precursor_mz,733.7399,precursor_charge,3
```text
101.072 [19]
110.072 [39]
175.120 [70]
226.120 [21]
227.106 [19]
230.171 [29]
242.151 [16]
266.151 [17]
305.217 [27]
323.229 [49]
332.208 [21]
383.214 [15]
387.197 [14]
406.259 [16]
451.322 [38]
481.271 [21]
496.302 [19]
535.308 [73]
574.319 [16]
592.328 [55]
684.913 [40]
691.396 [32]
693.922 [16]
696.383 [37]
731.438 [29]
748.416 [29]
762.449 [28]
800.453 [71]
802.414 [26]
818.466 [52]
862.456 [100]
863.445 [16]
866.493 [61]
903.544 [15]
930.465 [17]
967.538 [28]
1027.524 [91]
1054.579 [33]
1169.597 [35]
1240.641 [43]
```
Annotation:
imm(Q) 101.072
y1 175.120
whole tag 305.217
y3 387.197
b1 406.259
b2 535.308
b4 731.438
b5-18 800.453
y7 802.414
b5 818.466
y8 930.465
y9 1027.524
Leading candidate: [+304.2071]-TEPVSILQPQTTVNPDR - 99%
Mods: a TMTpro tag on the N-terminus; Molecular formula: C89[13C]7H160N24[15N]2O32; Calculated mass: 2198.1868 Da; Error: +5.1 ppm; Bond coverage: 9 of 16; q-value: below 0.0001; Neutral mass: 2198.198 Da

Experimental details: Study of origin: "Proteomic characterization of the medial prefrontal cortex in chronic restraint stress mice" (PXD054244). Sample origin: Mus musculus. Recorded for this sample: material: medial prefrontal cortex. The protein sample was treated with trypsin for digestion. The data come from Orbitrap Fusion Lumos.